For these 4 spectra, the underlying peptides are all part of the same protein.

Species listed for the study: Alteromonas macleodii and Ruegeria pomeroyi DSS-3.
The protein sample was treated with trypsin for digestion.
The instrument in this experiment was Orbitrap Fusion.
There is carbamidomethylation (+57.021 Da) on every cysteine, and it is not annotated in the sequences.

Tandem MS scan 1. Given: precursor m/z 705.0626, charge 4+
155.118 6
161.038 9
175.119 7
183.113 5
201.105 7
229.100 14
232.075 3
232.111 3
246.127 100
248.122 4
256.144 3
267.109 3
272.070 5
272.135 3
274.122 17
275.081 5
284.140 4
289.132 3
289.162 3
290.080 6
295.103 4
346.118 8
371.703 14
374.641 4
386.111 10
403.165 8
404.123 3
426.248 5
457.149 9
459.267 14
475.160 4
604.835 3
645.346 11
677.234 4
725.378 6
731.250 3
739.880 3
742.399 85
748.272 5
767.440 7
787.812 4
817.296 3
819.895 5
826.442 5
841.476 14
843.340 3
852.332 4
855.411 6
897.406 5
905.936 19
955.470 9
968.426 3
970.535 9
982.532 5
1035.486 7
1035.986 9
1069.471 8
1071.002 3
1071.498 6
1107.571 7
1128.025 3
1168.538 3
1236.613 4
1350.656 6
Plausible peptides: {"CIECNACVTACKNEHEVPWGINR": "99%"}
Explained peaks: 175.119: y1; 289.162: y2; 459.267: y4; 645.346: y5; 742.399: y6; 371.703: y6^2; 1107.571: y9; 1236.613: y10; 1350.656: y11; 739.880: y12^2; 819.895: y13^2; 855.411: y14^2; 905.936: y15^2; 955.470: y16^2; 1035.486: y17^2; 1071.002: y18^2; 1128.025: y19^2; 274.122: b2; 403.165: b3; 677.234: b5; 748.272: b6; 272.135: y2-NH3; 725.378: y6-NH3; 731.250: b6-NH3; 246.127: a2; 232.075: int. AC; 256.144: int. PW-CO; 267.109: int. EH; 272.070: int. EC-H2O; 275.081: int. CN; 284.140: int. PW; 289.132: int. CK; 290.080: int. EC; 346.118: int. CNA; 386.111: int. ECN-H2O; 404.123: int. ECN; 475.160: int. ECNA; 1035.986: y17^2+i; 1071.498: y18^2+i

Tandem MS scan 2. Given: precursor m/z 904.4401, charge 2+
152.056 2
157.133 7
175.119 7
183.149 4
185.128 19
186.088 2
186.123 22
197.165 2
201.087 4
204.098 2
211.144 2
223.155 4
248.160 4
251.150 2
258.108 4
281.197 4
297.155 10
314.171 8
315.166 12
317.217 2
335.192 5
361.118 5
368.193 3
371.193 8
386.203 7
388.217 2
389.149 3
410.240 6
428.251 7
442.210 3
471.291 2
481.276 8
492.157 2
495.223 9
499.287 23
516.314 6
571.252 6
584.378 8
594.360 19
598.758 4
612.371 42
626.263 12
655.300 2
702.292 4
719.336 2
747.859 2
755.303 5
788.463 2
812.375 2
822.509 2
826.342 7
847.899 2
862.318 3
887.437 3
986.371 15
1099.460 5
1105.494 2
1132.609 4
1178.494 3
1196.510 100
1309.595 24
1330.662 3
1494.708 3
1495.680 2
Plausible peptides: {"IAEGKLPICAEMCSTK": "99%"}
Explained peaks: 248.160: y2; 335.192: y3; 495.223: y4; 626.263: y5; 755.303: y6; 826.342: y7; 986.371: y8; 1099.460: y9; 1196.510: y10; 598.758: y10^2; 1309.595: y11; 655.300: y11^2; 1494.708: y13; 747.859: y13^2; 812.375: y14^2; 847.899: y15^2; 185.128: b2; 314.171: b3; 371.193: b4; 499.287: b5; 612.371: b6; 822.509: b8; 1178.494: y10-H2O; 481.276: b5-H2O; 594.360: b6-H2O; 157.133: a2; 471.291: a5; 584.378: a6; 183.149: int. LP-CO; 186.123: int. GK; 201.087: int. AE; 211.144: int. LP; 258.108: int. AEG; 297.155: int. EGK-H2O; 315.166: int. EGK; 361.118: int. CAE; 386.203: int. AEGK; 428.251: int. EGKL; 442.210: int. PICA; 492.157: int. CAEM; 571.252: int. PICAE; 702.292: int. PICAEM

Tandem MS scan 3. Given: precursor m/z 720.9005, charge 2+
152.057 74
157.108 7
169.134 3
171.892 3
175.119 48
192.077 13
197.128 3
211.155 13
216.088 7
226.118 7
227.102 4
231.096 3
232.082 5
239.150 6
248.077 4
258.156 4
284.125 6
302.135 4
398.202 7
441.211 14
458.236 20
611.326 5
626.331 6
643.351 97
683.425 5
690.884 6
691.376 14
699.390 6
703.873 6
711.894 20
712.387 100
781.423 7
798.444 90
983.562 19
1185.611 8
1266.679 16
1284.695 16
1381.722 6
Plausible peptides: {"RVVTINDGKPGER": "99%"}
Explained peaks: 175.119: y1; 458.236: y4; 643.351: y6; 1185.611: y11; 1284.695: y12; 683.425: b6; 798.444: b7; 983.562: b9; 1266.679: b12; 157.108: y1-H2O; 441.211: y4-NH3; 626.331: y6-NH3; 239.150: b2-NH3; 781.423: b7-NH3; 711.894: prec-H2O^2; 712.387: prec-NH3^2; 284.125: int. PGE; 398.202: int. DGKP

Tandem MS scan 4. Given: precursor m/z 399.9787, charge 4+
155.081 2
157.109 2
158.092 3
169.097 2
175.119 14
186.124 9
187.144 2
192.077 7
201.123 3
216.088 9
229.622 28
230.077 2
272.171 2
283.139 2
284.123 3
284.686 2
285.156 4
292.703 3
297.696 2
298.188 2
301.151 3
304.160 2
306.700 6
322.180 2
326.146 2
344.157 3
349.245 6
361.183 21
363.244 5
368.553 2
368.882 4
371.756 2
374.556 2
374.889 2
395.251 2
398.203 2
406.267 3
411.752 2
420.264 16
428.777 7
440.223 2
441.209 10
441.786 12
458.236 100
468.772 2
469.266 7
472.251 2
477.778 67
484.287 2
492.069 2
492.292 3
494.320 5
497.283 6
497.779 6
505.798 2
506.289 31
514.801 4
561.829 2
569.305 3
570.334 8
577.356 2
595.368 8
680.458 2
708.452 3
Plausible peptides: {"RRVVTINDGKPGER": "99%"}
Explained peaks: 175.119: y1; 304.160: y2; 361.183: y3; 458.236: y4; 229.622: y4^2; 322.180: y6^2; 157.109: b2^2; 306.700: b5^2; 363.244: b6^2; 420.264: b7^2; 477.778: b8^2; 506.289: b9^2; 570.334: b10^2; 158.092: y1-NH3; 344.157: y3-NH3; 440.223: y4-H2O; 441.209: y4-NH3; 569.305: y5-NH3; 285.156: y5-NH3^2; 395.251: b3-NH3; 494.320: b4-NH3; 595.368: b5-NH3; 297.696: b5-H2O^2; 298.188: b5-NH3^2; 708.452: b6-NH3; 411.752: b7-NH3^2; 468.772: b8-H2O^2; 469.266: b8-NH3^2; 497.283: b9-H2O^2; 497.779: b9-NH3^2; 155.081: int. PG; 186.124: int. GK; 201.123: int. VT; 230.077: int. ND; 284.123: int. PGE; 301.151: int. DGK; 398.203: int. DGKP

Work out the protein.
Formate dehydrogenase, iron-sulfur subunit, putative (SPO1795, Q5LSH3, Ruegeria pomeroyi).

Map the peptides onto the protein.
CIECNACVTACKNEHEVPWGINR (13-35), RRVVTINDGKPGER (36-49), RVVTINDGKPGER (37-49), IAEGKLPICAEMCSTK (143-158).

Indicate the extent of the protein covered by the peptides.
Out of 197 residues, 53; that is 27%.